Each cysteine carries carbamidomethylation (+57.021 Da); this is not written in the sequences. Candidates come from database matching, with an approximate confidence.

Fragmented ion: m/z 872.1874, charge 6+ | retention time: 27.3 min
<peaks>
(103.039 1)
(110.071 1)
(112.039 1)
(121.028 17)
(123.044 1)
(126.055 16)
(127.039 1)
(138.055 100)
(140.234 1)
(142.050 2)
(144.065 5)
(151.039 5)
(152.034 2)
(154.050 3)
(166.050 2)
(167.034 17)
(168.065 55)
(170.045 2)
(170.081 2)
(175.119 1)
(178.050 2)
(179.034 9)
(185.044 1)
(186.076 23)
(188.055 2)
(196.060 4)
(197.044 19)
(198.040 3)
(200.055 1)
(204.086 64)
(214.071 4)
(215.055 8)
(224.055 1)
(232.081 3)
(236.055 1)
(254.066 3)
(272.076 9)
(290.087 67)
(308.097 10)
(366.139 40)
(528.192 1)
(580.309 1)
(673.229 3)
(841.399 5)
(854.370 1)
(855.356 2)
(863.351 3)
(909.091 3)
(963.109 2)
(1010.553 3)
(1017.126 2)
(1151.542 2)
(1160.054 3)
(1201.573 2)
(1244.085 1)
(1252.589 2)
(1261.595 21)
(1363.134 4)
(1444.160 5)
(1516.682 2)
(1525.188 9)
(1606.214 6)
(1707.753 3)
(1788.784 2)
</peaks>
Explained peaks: -
Matches: unknown
Observed mass: 5227.081 Da

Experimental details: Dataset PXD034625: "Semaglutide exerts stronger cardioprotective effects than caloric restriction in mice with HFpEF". The sample was obtained from Mus musculus. Proteins from plasma digested with trypsin, peptides fractionated offline (Dionex Ultimate 3000), separated by Easy-nLC 1200 and measured on Orbitrap Exploris 480 or Q Exactive HF; DDA library runs, DIA for samples. Sample details: material: blood plasma. Enzymatic digestion was performed using trypsin. Fragmentation technique: HCD.